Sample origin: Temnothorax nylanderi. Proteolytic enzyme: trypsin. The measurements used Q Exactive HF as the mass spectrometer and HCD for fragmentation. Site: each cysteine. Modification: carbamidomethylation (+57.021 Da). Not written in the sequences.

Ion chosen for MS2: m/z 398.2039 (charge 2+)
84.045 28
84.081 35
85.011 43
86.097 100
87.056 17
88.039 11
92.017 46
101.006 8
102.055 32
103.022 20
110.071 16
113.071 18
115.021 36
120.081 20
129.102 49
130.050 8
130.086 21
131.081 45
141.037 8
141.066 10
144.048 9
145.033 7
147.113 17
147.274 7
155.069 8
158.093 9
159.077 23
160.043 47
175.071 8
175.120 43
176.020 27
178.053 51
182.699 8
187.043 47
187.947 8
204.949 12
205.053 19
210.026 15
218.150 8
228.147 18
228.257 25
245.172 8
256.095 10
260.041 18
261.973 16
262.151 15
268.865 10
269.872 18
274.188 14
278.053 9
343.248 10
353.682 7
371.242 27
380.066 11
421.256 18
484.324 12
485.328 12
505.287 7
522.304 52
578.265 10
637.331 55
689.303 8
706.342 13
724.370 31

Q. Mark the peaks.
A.
175.120	y1
274.188	y2
421.256	y3
522.304	y4
637.331	y5
724.370	y6
159.077	b2
158.093	y1-NH3
353.682	y6-H2O 2+
141.066	b2-H2O
256.095	b3-H2O
131.081	a2
88.039	immonium D
120.081	immonium F

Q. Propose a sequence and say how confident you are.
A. ASDTFVR - 0.99

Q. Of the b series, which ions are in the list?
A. b2.

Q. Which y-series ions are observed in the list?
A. y1, y2, y3, y4, y5 and y6.